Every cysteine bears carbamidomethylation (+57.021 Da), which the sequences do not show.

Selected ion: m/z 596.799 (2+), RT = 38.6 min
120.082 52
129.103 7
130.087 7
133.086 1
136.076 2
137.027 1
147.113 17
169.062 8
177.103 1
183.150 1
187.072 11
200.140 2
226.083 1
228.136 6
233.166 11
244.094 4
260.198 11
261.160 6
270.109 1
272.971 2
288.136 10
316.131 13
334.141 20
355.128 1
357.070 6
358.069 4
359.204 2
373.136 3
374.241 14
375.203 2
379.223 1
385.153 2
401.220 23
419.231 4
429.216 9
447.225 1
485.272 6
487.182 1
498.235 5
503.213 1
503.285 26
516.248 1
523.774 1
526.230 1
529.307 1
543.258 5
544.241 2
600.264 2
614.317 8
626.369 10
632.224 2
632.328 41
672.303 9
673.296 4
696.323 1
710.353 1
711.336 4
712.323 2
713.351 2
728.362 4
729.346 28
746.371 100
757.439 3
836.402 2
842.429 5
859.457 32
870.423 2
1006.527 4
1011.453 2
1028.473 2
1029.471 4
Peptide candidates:
1) Q[+0.9840]GFLNEENLK	very high, 99%
Chemical formula: C52H81N13O19; Theoretical neutral mass: 1191.5772 Da; Backbone bonds with an ion: 8 of 9
Interpreted peaks:
* 120.082 = Imm-F
* 129.103 = y1-H2O
* 130.087 = y1-NH3
* 147.113 = y1
* 169.062 = b2-H2O
* 187.072 = b2
* 200.140 = internal-LN-CO
* 226.083 = internal-NE-H2O
* 228.136 = internal-LN
* 233.166 = internal-FL-CO
* 244.094 = internal-NE
* 260.198 = y2
* 261.160 = internal-FL
* 316.131 = b3-H2O
* 334.141 = b3
* 355.128 = internal-NEE-H2O
* 373.136 = internal-NEE
* 374.241 = y3
* 375.203 = internal-FLN
* 419.231 = a4
* 429.216 = b4-H2O
* 447.225 = b4
* 485.272 = y4-H2O
* 487.182 = internal-NEEN
* 503.285 = y4
* 543.258 = b5-H2O
* 544.241 = b5-NH3
* 614.317 = y5-H2O
* 632.328 = y5
* 672.303 = b6-H2O
* 728.362 = y6-H2O
* 729.346 = y6-NH3
* 746.371 = y6
* 842.429 = y7-NH3
* 859.457 = y7
* 1006.527 = y8
* 1028.473 = b9-H2O

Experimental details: Sample source (organism): Homo sapiens. The enzyme used for digestion was trypsin. Precursor fragmentation: HCD.